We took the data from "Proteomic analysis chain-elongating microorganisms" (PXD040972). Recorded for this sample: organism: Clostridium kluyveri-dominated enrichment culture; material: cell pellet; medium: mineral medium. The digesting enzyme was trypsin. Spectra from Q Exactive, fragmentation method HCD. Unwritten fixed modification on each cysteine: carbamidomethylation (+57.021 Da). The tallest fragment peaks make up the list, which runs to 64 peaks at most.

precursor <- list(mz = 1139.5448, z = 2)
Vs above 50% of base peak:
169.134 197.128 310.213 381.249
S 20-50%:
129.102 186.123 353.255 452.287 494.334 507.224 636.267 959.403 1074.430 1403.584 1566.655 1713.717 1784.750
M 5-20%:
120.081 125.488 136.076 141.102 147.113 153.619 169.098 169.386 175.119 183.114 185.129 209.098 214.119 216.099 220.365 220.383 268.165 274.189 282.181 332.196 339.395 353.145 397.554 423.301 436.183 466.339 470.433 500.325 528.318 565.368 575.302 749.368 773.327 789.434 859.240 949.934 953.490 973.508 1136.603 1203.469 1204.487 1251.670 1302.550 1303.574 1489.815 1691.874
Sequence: LAPVLAFYTVEDWHEACEK
Confidence: 99%
PTMs: only the fixed ones
Formula: C105H152N24O31S
Calculated mass: 2277.0776 Da
Share of listed intensity explained: 53%
Bonds covered: 16 of 18
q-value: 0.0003
Precursor neutral mass: 2277.075 Da
Residues whose order the peaks leave open: L1-A2, C17-E18
Identified fragments: 381.249 is b4; 310.213 is internal-PVL; 1713.717 is y13; 353.255 is a4; 959.403 is y7; 1403.584 is y11; 1566.655 is y12; 636.267 is y5; 507.224 is y4; 1784.750 is y14; 494.334 is b5; 129.102 is y1-H2O; 1074.430 is y8; 1203.469 is y9; 565.368 is b6; 120.081 is imm. F; 282.181 is b3; 773.327 is y6; 528.318 is internal-PVLAF; 185.129 is b2; 1302.550 is y10; 436.183 is y3; 147.113 is y1; 268.165 is internal-APV; 466.339 is a5; 332.196 is internal-LAF; 136.076 is imm. Y